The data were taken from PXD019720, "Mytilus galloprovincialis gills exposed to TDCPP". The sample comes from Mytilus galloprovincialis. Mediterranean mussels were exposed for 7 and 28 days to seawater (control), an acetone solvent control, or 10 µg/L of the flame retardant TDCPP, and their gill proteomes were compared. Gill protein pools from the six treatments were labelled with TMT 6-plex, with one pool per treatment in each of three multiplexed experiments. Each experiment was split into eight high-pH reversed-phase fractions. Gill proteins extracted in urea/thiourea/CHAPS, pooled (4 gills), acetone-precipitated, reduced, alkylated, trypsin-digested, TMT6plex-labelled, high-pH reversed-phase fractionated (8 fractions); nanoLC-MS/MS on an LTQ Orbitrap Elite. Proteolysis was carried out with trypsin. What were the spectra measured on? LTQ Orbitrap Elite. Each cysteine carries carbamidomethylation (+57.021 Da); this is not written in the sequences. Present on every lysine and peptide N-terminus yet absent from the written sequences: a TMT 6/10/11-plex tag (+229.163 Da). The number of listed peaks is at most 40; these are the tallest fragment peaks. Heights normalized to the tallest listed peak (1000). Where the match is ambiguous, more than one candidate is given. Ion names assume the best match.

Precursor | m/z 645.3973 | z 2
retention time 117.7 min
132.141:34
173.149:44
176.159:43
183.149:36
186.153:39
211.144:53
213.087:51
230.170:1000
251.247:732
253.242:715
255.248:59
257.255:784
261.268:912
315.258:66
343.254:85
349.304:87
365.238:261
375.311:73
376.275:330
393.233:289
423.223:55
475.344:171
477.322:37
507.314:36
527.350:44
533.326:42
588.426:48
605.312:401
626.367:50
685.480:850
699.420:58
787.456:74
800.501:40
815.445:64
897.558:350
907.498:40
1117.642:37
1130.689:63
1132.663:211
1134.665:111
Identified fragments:
376.275  y1
475.344  y2
588.426  y3
685.480  y4
800.501  y5
897.558  y6
393.233  b1
605.312  b3
815.445  b5
365.238  a1
787.456  a5
423.223  int. PDPL
230.170  tag ion
First choice: YPDPLVK (prob. 99%)
Mods: only the fixed ones
Explained intensity: 46%
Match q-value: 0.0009
Observed mass: 1288.780 Da